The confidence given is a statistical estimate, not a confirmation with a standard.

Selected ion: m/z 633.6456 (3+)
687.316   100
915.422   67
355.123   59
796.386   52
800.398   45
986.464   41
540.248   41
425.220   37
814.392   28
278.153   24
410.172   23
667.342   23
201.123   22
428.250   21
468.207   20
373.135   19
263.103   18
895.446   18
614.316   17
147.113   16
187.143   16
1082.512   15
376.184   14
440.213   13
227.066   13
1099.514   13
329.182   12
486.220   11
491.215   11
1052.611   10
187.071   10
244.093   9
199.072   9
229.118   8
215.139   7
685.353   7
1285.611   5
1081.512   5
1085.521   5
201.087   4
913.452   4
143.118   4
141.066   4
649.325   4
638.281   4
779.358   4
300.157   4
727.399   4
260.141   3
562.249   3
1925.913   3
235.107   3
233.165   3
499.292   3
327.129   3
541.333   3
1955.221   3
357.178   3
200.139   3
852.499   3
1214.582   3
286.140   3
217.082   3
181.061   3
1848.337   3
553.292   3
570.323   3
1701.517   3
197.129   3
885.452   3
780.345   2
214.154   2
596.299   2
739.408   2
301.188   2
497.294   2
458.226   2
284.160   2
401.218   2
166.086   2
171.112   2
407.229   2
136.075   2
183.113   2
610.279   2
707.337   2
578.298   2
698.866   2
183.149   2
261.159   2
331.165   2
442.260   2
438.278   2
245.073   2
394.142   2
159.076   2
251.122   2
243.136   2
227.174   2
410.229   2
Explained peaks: 147.113 is y1 | 278.153 is y2 | 425.220 is y3 | 540.248 is y4 | 687.316 is y5 | 800.398 is y6 | 915.422 is y7 | 458.226 is y7^2+ | 986.464 is y8 | 1085.521 is y9 | 1214.582 is y10 | 1285.611 is y11 | 885.452 is y15^2+ | 245.073 is b2 | 373.135 is b3 | 486.220 is b4 | 614.316 is b5 | 685.353 is b6 | 814.392 is b7 | 913.452 is b8 | 1099.514 is b10 | 260.141 is y2-H2O | 227.066 is b2-H2O | 355.123 is b3-H2O | 468.207 is b4-H2O | 596.299 is b5-H2O | 667.342 is b6-H2O | 796.386 is b7-H2O | 895.446 is b8-H2O | 1081.512 is b10-H2O | 1082.512 is b10-NH3 | 217.082 is a2 | 143.118 is internal VA-CO | 159.076 is internal AD-CO | 171.112 is internal VA | 187.071 is internal AD | 200.139 is internal KA | 201.087 is internal AE | 201.123 is internal EV-CO | 229.118 is internal EV | 233.165 is internal LF-CO | 235.107 is internal FD-CO | 244.093 is internal DQ | 261.159 is internal LF | 263.103 is internal FD | 286.140 is internal VAD | 300.157 is internal AEV | 329.182 is internal KAE | 357.178 is internal DQI | 376.184 is internal DLF | 394.142 is internal DFM | 410.172 is internal FDF | 428.250 is internal KAEV | 491.215 is internal DLFD
Rank 1: EDQIKAEVADLFDFMK
Chance of being right: 0.99
Modified residues: none
Elemental formula: C85H131N19O28S
Intensity explained: 85%
Precursor neutral mass: 1897.915 Da
Residues the ladder does not order: none

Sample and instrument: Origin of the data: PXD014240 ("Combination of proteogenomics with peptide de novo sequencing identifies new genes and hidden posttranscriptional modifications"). organism=Sordaria macrospora. Sample conditions: strain: R19027 (wild type); genotype: wild type; genome: PRJNA391581; material: mycelium; time: 7 days; medium: BMM liquid medium; method: trypsin digestion, pH 8. Digest: trypsin.